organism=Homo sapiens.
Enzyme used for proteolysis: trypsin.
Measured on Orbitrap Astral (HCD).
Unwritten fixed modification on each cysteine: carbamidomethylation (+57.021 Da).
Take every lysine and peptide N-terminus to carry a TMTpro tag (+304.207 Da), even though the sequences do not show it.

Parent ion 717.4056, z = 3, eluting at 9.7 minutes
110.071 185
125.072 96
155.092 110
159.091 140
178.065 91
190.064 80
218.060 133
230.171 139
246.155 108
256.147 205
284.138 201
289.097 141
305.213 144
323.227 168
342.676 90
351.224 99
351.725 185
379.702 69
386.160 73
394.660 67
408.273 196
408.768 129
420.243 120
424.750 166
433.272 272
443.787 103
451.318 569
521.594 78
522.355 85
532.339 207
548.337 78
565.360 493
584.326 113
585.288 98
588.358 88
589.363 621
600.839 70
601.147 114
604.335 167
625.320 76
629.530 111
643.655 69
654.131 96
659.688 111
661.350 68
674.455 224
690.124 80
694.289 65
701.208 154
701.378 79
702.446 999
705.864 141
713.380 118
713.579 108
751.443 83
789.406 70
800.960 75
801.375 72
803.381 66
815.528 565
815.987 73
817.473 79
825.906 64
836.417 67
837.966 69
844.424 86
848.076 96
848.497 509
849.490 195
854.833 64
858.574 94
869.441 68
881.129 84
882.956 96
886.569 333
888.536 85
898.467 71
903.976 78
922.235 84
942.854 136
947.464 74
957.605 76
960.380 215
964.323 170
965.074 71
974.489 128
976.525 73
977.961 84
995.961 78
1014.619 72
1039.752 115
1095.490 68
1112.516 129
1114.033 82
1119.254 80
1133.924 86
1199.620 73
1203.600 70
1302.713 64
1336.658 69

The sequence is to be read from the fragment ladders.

The uncharged mass of the precursor at m/z 717.4056 (3+) is 2149.195 Da.

y series, C-terminal residue first, counted from water plus a proton (19.018):
y1 451.318: +432.300 = K(+304.21)
y2 565.360: +114.042 = N
y3 751.443: +186.083 = W
y4 848.497: +97.054 = P
From: last y ion; to: whole peptide (MH+); difference: 1301.71 = a stretch of undetermined residues

b ladder, starting at 1.007 for a proton, read from the N-terminus:
b1 433.272: +432.265 = Q with the terminal +304.21
b2 532.339: +99.067 = V
b3 589.363: +57.024 = G
b4 702.446: +113.083 = L/I
b5 815.528: +113.082 = L/I
b6 886.569: +71.041 = A
b7 957.605: +71.036 = A
b8 1014.619: +57.014 = G
b10 1302.713: +288.094 = possibly C(+57.02) + Q

Combined: QVGLLAAG<288.094>PWNK. These steps give only the mass of each gap. Mass does not tell L from I, so L stands for either.

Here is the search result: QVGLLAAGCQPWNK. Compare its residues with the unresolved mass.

C[Carbamidomethyl]Q accounts for the 288.094 gap (calc. 288.089).
Calculated mass 2149.196 Da; observed 2149.195 Da.

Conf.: very high, 99%
Peak annotations: 159.09 [imm(W)]; 289.10 [internal-AGC]; 305.21 [whole tag]; 424.75 [y4^2]; 433.27 [b1]; 451.32 [y1]; 532.34 [b2]; 548.34 [y2-17]; 565.36 [y2]; 589.36 [b3]; 674.46 [a4]; 702.45 [b4]; 751.44 [y3]; 815.53 [b5]; 848.50 [y4]; 858.57 [a6]; 886.57 [b6]; 957.61 [b7]; 1014.62 [b8]; 1302.71 [b10]